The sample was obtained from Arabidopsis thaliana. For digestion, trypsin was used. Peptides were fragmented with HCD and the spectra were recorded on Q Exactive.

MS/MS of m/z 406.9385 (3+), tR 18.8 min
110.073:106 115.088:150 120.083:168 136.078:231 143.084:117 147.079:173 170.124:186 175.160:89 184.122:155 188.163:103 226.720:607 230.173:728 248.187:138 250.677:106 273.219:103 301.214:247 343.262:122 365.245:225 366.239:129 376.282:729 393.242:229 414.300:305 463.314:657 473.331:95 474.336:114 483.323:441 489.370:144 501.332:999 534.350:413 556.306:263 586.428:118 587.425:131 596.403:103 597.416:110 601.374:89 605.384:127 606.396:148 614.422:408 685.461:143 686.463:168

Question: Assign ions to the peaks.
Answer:
  115.088 int AA-CO
  143.084 int AA
  230.173 cleaved tag
  273.219 a1
  301.214 b1
  376.282 y1
  414.300 b2
  463.314 y2
  473.331 a3
  483.323 b3-H2O
  501.332 b3
  534.350 y3
  586.428 a4
  596.403 b4-H2O
  605.384 y4
  614.422 b4
  685.461 b5

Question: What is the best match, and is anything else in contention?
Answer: [+229.1629]-AISIAASK[+229.1629]
Match confidence: very strong, 99%

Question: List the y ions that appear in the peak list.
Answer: y1, y2, y3 and y4.

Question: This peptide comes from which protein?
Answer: Putative ribosomal protein uL16-like, mitochondrial (At2g28815, Q84WZ8), residues 273 to 280; the same sequence is also encoded elsewhere (other genes: 3).

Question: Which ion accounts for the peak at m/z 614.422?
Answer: The annotation at m/z 614.422 is b4, which stands for the first 4 residues (AISI), charge 1+.

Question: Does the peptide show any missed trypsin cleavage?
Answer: No.